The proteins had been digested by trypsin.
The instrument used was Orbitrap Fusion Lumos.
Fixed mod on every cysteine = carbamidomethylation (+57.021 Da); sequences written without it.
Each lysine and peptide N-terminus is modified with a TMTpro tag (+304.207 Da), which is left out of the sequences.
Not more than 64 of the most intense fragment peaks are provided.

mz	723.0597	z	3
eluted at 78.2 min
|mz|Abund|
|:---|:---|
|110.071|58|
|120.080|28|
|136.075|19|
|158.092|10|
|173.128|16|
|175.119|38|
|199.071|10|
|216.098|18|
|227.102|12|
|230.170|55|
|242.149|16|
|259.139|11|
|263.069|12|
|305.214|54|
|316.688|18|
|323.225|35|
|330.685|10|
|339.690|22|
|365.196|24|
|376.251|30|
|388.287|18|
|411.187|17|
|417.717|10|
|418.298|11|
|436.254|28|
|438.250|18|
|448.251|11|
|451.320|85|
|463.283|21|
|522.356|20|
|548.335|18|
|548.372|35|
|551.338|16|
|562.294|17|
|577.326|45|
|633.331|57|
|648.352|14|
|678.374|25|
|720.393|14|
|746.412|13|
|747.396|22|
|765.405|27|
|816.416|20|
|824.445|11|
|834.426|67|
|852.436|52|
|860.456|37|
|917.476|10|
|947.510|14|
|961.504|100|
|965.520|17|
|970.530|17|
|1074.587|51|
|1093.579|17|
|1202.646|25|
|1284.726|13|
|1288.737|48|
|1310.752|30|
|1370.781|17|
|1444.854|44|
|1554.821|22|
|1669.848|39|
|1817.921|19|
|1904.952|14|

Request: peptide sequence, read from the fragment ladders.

Precursor record: m/z 723.0597 | charge 3+ | neutral mass 2166.157 Da.

Starting from water plus a proton (19.018), the y series reads from the C-terminus:
y1 175.119: +156.101 = R
y 448.251: +273.132 = a gap, perhaps C(+57.02) + L/I
y 562.294: +114.043 = N
y 633.331: +71.037 = A
y 746.412: +113.081 = L/I
y 860.456: +114.044 = N
y 961.504: +101.048 = T
y 1074.587: +113.083 = L/I
y 1202.646: +128.059 = Q
Taking the last y ion from MH+ leaves 964.52 = a stretch of undetermined residues

Stepping through the b ions from the N-terminus, beginning from a proton (1.007):
b1 376.251: +375.244 = A with the terminal +304.21
b2 463.283: +87.032 = S
b3 577.326: +114.043 = N
b4 678.374: +101.048 = T
b5 765.405: +87.031 = S
b6 852.436: +87.031 = S
b7 965.520: +113.084 = L/I
b8 1093.579: +128.059 = Q

From these steps alone: ASNTSSLQLTNLAN<gap 273.132>R. Any L could be I.

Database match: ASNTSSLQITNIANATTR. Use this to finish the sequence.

- ATT: calculated 273.132, observed 273.132
Its calculated mass is 2166.157 Da, and the precursor gives 2166.157.

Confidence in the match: 0.99
Ions assigned: y(1)+ 175.119, y(4)+ 448.251, y(5)+ 562.294, y(6)+ 633.331, y(7)+ 746.412, y(8)+ 860.456, y(9)+ 961.504, y(10)+ 1074.587, y(11)+ 1202.646, b(1)+ 376.251, b(2)+ 463.283, b(3)+ 577.326, b(4)+ 678.374, b(5)+ 765.405, b(6)+ 852.436, b(7)+ 965.520, b(8)+ 1093.579, y(1)-NH3+ 158.092, y(2)-NH3+ 259.139, y(7)-NH3++ 365.196, b(5)-H2O+ 747.396, b(6)-H2O+ 834.426, b(7)-H2O+ 947.510, a(6)+ 824.445, int(NT) 216.098, int(LQ) 242.149, whole tag 305.214